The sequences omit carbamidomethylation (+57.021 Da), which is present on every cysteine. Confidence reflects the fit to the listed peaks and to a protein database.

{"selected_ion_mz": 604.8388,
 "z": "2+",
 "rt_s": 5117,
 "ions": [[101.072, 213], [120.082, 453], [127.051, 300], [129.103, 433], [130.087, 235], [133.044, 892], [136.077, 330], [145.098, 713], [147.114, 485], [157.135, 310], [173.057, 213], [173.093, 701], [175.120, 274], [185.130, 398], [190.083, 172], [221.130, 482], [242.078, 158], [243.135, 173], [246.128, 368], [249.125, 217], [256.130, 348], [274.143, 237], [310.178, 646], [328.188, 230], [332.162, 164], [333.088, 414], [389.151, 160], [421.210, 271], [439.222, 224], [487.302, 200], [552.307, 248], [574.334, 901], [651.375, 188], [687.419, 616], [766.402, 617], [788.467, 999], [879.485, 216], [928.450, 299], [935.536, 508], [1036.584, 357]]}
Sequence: TATFTISALQR
Reliability: 99%
Modifications: none; Molecular formula: C53H89N15O17; Monoisotopic mass: 1207.6561 Da; Mass error: +5.8 ppm; Share of listed intensity explained: 53%; Protein: ATP-dependent RNA helicase eIF4A (TIF1, P87206); Position in protein: 74-84; Protein's organism: Candida albicans; Neutral mass: 1207.663 Da; Stretches of unproven order: T1-A2, A8-Q10
Interpreted peaks:
101.072,immonium Q
120.082,immonium F
145.098,a2
157.135,int(AL-CO)
173.093,b2
175.120,y1
185.130,int(AL)
221.130,int(TF-CO)
249.125,int(TF)
256.130,b3-H2O
274.143,b3
421.210,b4
487.302,y4
574.334,y5
687.419,y6
788.467,y7
935.536,y8
1036.584,y9

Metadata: The sample originates from Candida albicans. Recorded for this sample: material: isolated mitochondria; extract: FASP trypsin digest. Protein digestion was performed with trypsin. Which instrument and fragmentation? LTQ Orbitrap Elite and HCD.